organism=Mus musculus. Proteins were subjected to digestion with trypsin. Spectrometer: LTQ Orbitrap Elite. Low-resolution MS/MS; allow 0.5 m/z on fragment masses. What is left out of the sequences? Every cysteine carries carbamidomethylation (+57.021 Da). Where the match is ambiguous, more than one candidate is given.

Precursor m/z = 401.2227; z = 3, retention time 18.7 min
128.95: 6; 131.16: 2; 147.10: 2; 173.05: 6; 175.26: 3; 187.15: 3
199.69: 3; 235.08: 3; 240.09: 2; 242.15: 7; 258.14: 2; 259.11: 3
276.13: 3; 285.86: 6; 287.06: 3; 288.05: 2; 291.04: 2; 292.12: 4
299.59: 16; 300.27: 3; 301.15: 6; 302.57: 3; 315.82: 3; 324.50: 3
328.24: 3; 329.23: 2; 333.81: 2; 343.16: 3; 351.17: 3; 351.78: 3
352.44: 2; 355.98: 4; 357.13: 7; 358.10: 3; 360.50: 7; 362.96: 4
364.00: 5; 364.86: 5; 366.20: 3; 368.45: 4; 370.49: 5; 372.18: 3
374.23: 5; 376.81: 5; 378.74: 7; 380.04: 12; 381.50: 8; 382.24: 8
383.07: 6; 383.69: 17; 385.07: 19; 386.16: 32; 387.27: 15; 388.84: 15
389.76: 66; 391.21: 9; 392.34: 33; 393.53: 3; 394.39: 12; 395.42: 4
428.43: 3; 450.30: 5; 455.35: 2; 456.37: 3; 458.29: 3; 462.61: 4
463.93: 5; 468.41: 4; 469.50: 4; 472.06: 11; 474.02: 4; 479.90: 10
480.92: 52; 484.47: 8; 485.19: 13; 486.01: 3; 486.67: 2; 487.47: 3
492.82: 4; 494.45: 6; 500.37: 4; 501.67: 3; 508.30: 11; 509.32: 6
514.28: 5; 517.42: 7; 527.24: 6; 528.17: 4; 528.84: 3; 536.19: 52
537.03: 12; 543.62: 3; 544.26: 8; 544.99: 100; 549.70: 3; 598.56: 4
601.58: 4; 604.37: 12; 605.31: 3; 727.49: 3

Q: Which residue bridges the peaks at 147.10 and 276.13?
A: Subtraction gives 129.03, which matches the residue mass of glutamate (E) (129.04).

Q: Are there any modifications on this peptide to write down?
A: No, none to report.

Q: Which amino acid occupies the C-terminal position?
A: K (lysine).

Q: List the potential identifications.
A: LQRAESLQEK
ID confidence: confident

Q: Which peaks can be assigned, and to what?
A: y1 (147.10) | y2 (276.13) | y5 (604.37) | y8^2 (480.92) | y9^2 (544.99) | b2 (242.15) | b5^2 (299.59) | y3-18 (386.16) | b7-17^2 or b7-18^2 (391.21) | y5 iso1 (605.31)

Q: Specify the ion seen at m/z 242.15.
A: Peak m/z 242.15 -> b2: the first 2 residues (LQ), charge 1+.